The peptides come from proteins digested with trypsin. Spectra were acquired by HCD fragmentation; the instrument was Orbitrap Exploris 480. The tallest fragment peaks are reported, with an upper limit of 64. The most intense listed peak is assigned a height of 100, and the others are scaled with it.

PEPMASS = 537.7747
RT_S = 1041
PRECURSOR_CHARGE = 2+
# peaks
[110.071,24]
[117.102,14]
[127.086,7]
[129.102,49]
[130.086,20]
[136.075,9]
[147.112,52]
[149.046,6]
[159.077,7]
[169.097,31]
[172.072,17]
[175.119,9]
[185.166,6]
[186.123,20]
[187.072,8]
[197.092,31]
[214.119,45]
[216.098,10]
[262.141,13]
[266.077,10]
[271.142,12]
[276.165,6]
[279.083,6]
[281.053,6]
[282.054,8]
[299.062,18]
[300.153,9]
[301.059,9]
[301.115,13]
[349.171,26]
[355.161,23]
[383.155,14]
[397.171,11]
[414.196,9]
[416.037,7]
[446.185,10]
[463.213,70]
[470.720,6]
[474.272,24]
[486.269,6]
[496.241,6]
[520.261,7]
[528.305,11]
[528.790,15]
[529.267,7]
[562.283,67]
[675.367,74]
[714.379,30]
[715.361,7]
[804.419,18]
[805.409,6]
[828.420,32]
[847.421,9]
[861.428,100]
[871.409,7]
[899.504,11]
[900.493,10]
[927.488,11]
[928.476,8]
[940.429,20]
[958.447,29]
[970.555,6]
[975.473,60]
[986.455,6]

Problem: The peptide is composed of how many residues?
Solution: 10 amino acid residues.

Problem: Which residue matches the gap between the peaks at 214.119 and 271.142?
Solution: gap=57.023; residue=glycine (G); residue mass=57.021

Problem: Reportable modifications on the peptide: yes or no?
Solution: No, none.

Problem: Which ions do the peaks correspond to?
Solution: y1 147.112; y2 262.141; y3 349.171; y4 463.213; y5 562.283; y6 675.367; y7 804.419; y8 861.428; y9 975.473; b2 214.119; b3 271.142; y1-H2O 129.102; y1-NH3 130.086; y4-NH3 446.185; y9-NH3 958.447; b2-NH3 197.092; b4-NH3 383.155; b5-NH3 496.241; a2 186.123; p-NH3++ 529.267; int(GE-CO) 159.077; int(NG) 172.072; int(GE) 187.072; int(GEL) 300.153; int(NGE) 301.115; int(NGEL) 414.196

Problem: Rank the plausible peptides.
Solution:
  VNGELVNSDK [99%]

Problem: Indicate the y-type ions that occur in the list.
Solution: y1, y2, y3, y4, y5, y6, y7, y8 and y9.

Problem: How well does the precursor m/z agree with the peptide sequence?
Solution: Computed m/z 537.7749, giving -0.4 ppm error.

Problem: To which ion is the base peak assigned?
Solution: The peak at m/z 861.428 is y8: the last 8 residues (GELVNSDK), charge 1+.